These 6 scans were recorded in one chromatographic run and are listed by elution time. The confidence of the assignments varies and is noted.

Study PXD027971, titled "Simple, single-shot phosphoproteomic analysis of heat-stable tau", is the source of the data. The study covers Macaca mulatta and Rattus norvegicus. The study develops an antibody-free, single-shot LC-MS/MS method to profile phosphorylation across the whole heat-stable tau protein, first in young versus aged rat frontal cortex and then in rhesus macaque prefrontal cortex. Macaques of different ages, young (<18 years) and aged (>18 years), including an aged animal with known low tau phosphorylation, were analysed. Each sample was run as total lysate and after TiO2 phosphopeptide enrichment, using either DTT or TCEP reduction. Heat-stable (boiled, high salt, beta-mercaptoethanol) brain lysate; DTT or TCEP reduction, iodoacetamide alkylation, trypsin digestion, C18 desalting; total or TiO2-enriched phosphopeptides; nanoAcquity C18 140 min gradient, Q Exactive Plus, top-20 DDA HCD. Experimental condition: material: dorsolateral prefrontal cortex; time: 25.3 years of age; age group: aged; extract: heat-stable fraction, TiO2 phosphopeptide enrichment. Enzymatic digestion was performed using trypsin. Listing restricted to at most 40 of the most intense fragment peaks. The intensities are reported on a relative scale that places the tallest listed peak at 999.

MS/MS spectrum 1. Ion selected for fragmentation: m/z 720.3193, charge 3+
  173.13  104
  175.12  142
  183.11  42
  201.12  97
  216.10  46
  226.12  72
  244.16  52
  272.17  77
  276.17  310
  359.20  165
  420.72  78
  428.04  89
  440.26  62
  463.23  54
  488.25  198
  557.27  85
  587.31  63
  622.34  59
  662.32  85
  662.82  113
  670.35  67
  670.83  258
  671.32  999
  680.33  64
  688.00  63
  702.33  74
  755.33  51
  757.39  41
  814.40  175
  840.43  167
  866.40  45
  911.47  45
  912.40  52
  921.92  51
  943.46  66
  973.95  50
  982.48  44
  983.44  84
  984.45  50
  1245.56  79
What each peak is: 175.12 y_1, 276.17 y_2, 488.25 y_4, 201.12 b_2, 943.46 b_9, 557.27 y_5-98, 670.35 y_6-98, 757.39 y_7-98, 814.40 y_8-98, 1245.56 y_13-98, 866.40 y_17-98^2, 183.11 b_2-18, 463.23 b_9-18^2, 173.13 a_2, 216.10 int(GAS)
Proposed peptide: LSQSVYHGASSEGSLS(ph)PDTR selected as M+1
Probability correct: 99%
Alternatives: none in contention
Modified residues: phosphorylation on S16
Molecular formula: C86H137N26O37P
Matched intensity: 34%
Backbone bonds with an ion: 5 of 19

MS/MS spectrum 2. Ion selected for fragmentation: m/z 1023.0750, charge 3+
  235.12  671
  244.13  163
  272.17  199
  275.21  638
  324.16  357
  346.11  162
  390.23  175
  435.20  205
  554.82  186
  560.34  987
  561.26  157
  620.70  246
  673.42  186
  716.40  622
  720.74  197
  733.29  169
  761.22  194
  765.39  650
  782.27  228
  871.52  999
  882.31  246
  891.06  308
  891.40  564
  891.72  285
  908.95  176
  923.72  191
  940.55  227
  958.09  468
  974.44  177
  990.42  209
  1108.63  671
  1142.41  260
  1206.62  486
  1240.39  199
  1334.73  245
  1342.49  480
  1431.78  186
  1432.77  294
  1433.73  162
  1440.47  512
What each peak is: 275.21 y_2, 390.23 y_3, 560.34 y_5, 673.42 y_6, 871.52 y_8, 1206.62 y_11, 765.39 y_14^2, 435.20 b_4, 940.55 y_9-98, 1108.63 y_11-98, 554.82 y_11-98^2, 1334.73 y_13-98, 1431.78 y_14-98, 716.40 y_14-98^2, 1440.47 b_13-98, 720.74 b_13-98^2, 882.31 b_16-98^2, 990.42 p-98^3, 235.12 int(PH), 244.13 int(DK), 324.16 int(PPE), 761.22 int(PHS(ph)EDD)
Proposed peptide: AEPHS(ph)EDDSHDAS(ph)PPEPAS(ph)PTIGLDKK
Probability correct: 40%
Alternatives: AEPHSEDDS(ph)HDAS(ph)PPEPAS(ph)PTIGLDKK [35%]; AEPHS(ph)EDDS(ph)HDASPPEPAS(ph)PTIGLDKK [5%]
These differ only in where the modification sits.

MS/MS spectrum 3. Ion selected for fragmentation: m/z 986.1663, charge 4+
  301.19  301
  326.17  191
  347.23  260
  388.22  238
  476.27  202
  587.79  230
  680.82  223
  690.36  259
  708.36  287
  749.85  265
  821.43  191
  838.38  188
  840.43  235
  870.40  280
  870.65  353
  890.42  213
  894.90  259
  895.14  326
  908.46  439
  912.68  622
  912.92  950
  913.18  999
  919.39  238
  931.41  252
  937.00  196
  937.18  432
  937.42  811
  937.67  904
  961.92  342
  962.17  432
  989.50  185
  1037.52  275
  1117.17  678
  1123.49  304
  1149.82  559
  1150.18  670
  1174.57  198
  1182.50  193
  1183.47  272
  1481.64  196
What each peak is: 347.23 y_3, 476.27 y_4, 708.36 y_6, 821.43 y_7, 908.46 y_8, 1037.52 y_9, 1174.57 y_10, 587.79 y_10^2, 680.82 y_12^2, 690.36 y_6-18
Proposed peptide: VAKPDLVHQEAVDKEES(ph)YES(ph)S(ph)GEHESLTMESLK
Probability correct: 30%
Alternatives: VAKPDLVHQEAVDKEES(ph)Y(ph)ESS(ph)GEHESLTMESLK [20%]; VAKPDLVHQEAVDKEES(ph)Y(ph)ES(ph)SGEHESLTMESLK [15%]; VAKPDLVHQEAVDKEESY(ph)ES(ph)S(ph)GEHESLTMESLK [10%]
These differ only in where the modification sits.

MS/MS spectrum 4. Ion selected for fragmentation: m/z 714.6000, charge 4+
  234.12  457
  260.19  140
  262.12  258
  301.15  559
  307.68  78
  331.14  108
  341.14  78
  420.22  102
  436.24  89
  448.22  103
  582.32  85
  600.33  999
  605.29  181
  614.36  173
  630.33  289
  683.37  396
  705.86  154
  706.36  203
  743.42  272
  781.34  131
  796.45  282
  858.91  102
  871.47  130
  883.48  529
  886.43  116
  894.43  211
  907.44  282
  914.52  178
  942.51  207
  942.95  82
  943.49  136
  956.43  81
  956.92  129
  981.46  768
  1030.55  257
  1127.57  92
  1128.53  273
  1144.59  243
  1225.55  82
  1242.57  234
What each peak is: 956.43 y_16^2, 894.43 y_23^3, 630.33 b_6, 743.42 b_7, 871.47 b_8, 436.24 b_8^2, 942.51 b_9, 858.91 y_15-98^2, 907.44 y_16-98^2, 942.95 y_17-98^2, 914.52 a_9, 956.92 y_16^2 isotope
Proposed peptide: TARPFGIQAPGGTSQMERS(ph)PMLERR selected as M+2
Probability correct: 55%
Alternatives: TARPFGIQAPGGTS(ph)QMERSPMLERR selected as M+2 [20%]; TARPFGIQAPGGT(ph)SQMERSPMLERR selected as M+2 [10%]
These differ only in where the modification sits.

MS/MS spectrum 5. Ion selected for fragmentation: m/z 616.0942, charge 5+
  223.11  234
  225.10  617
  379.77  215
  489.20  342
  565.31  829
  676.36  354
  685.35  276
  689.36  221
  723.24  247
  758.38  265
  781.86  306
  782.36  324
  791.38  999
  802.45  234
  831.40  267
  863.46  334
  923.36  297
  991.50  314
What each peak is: 565.31 y_4, 863.46 y_7, 758.38 y_12^2, 225.10 b_2, 489.20 b_4
Proposed peptide: HSYTPTTSRS(ph)PQHFHRPDQGINIYR selected as M+1
Probability correct: 35%
Alternatives: HSYTPTTS(ph)RSPQHFHRPDQGINIYR selected as M+1 [10%]; HSYTPT(ph)TSRSPQHFHRPDQGINIYR selected as M+1 [5%]; HSYTPTT(ph)SRSPQHFHRPDQGINIYR selected as M+1 [5%]
These differ only in where the modification sits.

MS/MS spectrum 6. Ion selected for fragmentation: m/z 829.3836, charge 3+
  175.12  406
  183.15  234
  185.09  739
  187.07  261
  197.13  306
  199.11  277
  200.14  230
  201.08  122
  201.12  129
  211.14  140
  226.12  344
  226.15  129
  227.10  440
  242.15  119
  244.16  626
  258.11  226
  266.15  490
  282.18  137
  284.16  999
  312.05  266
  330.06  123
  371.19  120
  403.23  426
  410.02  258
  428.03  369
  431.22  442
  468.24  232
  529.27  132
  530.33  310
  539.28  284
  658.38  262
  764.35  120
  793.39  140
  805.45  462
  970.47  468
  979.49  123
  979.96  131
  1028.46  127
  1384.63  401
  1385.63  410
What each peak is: 244.16 y_2, 530.33 y_5, 658.38 y_6, 805.45 y_7, 403.23 y_7^2, 1028.46 y_19^2, 185.09 b_2, 284.16 b_3, 431.22 b_4, 226.15 y_2-18, 266.15 b_3-18, 187.07 int(GE), 197.13 int(PV), 200.14 int(AK), 201.08 int(EA), 242.15 int(ALG), 258.11 int(GEA), 282.18 int(PAL), 371.19 int(ALGE), 468.24 int(PALGE), 539.28 int(PALGEA)
Proposed peptide: SPVFPALGEASS(ph)DDDLFQSAKPK
Probability correct: 50%
Alternatives: SPVFPALGEAS(ph)SDDDLFQSAKPK [40%]
These differ only in where the modification sits.